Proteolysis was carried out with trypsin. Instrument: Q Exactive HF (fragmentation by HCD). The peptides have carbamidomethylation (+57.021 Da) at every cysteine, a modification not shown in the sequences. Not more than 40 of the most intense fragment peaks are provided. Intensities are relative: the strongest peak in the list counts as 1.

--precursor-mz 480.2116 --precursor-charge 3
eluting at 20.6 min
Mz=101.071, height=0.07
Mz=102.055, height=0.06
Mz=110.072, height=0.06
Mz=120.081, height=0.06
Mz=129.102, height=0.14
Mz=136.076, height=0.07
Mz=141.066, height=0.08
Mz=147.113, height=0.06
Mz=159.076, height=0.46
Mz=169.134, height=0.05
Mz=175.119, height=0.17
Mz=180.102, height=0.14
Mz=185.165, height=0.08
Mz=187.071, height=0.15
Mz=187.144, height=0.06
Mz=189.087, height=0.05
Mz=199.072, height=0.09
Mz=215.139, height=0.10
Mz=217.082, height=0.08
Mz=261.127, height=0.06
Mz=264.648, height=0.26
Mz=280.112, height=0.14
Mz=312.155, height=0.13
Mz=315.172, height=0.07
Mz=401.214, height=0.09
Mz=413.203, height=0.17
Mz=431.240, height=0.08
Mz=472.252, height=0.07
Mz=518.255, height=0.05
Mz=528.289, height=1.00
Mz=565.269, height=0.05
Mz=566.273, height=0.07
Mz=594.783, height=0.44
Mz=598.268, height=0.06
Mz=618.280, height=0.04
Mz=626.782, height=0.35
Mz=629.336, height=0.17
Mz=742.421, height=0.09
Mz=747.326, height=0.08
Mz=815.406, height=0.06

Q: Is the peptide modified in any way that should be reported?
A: Modified: yes (oxidation on M8).

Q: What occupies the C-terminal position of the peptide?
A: It is arginine (R).

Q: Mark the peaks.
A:
m/z 175.12: y1
m/z 401.21: y3
m/z 472.25: y4
m/z 518.26: y8++
m/z 598.27: y9++
m/z 626.78: y10++
m/z 187.07: b2
m/z 815.41: y7-CH4SO
m/z 566.27: y9-CH4SO++
m/z 594.78: y10-CH4SO++
m/z 159.08: a2
m/z 102.06: imm(E)
m/z 136.08: imm(Y)

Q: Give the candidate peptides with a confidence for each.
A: DAGCRPYM[Oxidation]APER
Reliability: very high

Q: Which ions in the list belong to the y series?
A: y1, y3, y4, y8, y9 and y10.

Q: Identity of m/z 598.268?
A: Peak at m/z 598.268, assigned y9++: the last 9 residues (CRPYMAPER), charge 2+.